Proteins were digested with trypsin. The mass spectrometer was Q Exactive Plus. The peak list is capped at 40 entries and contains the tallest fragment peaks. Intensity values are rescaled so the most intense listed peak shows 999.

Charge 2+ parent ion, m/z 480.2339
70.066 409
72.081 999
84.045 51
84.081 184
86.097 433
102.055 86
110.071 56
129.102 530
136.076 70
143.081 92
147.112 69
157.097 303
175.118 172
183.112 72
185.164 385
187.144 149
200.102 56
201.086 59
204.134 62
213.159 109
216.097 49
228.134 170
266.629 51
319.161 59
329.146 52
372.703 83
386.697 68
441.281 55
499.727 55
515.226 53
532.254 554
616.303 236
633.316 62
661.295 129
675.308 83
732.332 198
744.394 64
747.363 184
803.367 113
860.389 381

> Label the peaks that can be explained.
70.07 is P immonium, 72.08 is V immonium, 84.05 is E-18 immonium, 102.06 is E immonium, 129.10 is a(2), 143.08 is AA internal, 157.10 is b(2), 175.12 is y(1), 200.10 is GAA internal, 201.09 is AE internal, 228.13 is b(3), 266.63 is y(4)^2+, 329.15 is GAAE internal, 515.23 is y(4)-17, 532.25 is y(4), 661.30 is y(5), 732.33 is y(6), 803.37 is y(7), 860.39 is y(8)

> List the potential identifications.
VGAAEPMER
Certainty: firm, 99%

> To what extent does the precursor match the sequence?
Theoretical m/z = 480.2344, thus error = -1.0 ppm.

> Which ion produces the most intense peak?
Peak m/z 72.081 -> V immonium: the immonium ion of valine.

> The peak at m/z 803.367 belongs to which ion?
The m/z 803.367 peak is y(7), meaning the last 7 residues (AAEPMER), charge 1+.

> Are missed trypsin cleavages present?
None.